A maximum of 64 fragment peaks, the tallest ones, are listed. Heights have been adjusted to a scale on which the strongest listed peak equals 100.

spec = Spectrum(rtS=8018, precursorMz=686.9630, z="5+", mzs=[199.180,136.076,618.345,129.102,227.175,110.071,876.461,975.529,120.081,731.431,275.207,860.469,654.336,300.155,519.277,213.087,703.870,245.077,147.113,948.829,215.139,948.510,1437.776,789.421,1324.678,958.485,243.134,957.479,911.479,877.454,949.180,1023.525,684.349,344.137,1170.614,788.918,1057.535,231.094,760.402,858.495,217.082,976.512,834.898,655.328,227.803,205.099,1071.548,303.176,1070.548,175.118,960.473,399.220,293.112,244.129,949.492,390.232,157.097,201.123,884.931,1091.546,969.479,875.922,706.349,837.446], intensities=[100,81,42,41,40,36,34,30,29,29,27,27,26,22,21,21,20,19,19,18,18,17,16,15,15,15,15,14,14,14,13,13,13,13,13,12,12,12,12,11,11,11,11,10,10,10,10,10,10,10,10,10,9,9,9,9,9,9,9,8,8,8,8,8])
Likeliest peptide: IIETMPMTEKVEELLHVIGPFYEIVEDKK
Match confidence: high
Other candidates: none in contention
Modified residues: none; Calculated mass: 3429.7816 Da; Precursor mass error: -0.9 ppm; Bond coverage: 14 of 28; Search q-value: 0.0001; Source protein: Acyl-CoA-binding domain-containing protein 5 (Acbd5, Q5XG73); Residues: 127-155; Species: Mus musculus; Observed mass: 3429.779 Da
Fragment ions:
147.113	y1
275.207	y2
390.232	y3
519.277	y4
618.345	y5
731.431	y6
860.469	y7
1023.525	y8
1170.614	y9
1324.678	y11
1437.776	y12
837.446	y14²⁺
948.510	y24³⁺
227.175	b2
129.102	y1-H2O
654.336	y11-NH3²⁺
760.402	y13-NH3²⁺
199.180	a2
215.139	internal IE-CO
217.082	internal ED-CO
243.134	internal IE
244.129	internal DK
245.077	internal ED
293.112	internal YE
110.071	imm H
120.081	imm F
136.076	imm Y

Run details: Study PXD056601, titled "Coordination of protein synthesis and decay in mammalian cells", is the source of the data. The sample was prepared from Mus musculus. Proteolysis: trypsin. For these measurements the instrument was Orbitrap Exploris 480 and fragmentation was done by HCD.